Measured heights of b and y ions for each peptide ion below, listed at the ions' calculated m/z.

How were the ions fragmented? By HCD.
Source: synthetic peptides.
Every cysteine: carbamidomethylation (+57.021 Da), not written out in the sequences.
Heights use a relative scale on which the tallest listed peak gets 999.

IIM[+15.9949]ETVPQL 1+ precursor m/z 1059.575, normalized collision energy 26
260.160, 23 "y2+"
357.213, 999 "y3+"
374.211, 184 "b3+"
456.282, 128 "y4+"
503.253, 169 "b4+"
604.301, 344 "b5+"
703.370, 490 "b6+"

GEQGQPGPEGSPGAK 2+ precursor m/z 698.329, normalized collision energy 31
147.113, 21 "y1+"
187.071, 83 "b2+"
315.130, 118 "b3+"
372.151, 103 "b4+"
372.224, 107 "y4+"
448.727, 60 "y10++"
500.210, 127 "b5+"
742.373, 90 "y8+"
799.394, 60 "y9+"
896.447, 999 "y10+"
1081.527, 64 "y12+"

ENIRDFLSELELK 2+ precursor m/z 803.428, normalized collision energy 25
147.113, 435 "y1+"
244.093, 39 "b2+"
260.197, 999 "y2+"
389.239, 179 "y3+"
502.324, 286 "y4+"
513.278, 77 "b4+"
552.770, 173 "b9++"
609.312, 232 "b10++"
628.305, 128 "b5+"
631.366, 50 "y5+"
673.833, 388 "b11++"
681.885, 27 "y11++"
718.398, 162 "y6+"
730.375, 83 "b12++"
738.906, 381 "y12++"
831.482, 51 "y7+"
888.457, 181 "b7+"
975.489, 90 "b8+"
978.551, 128 "y8+"
1093.578, 62 "y9+"
1104.532, 444 "b9+"
1217.616, 222 "b10+"
1346.659, 938 "b11+"
1459.743, 354 "b12+"

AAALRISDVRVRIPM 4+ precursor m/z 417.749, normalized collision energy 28
143.081, 53 "b2+"
150.058, 4 "y1+"
247.111, 22 "y2+"
435.771, 999 "y7++"
485.626, 25 "y12+++"
509.305, 378 "y13+++"
516.296, 6 "y4+"
532.984, 376 "y14+++"
536.800, 5 "y9++"
593.342, 10 "y10++"
615.365, 11 "y5+"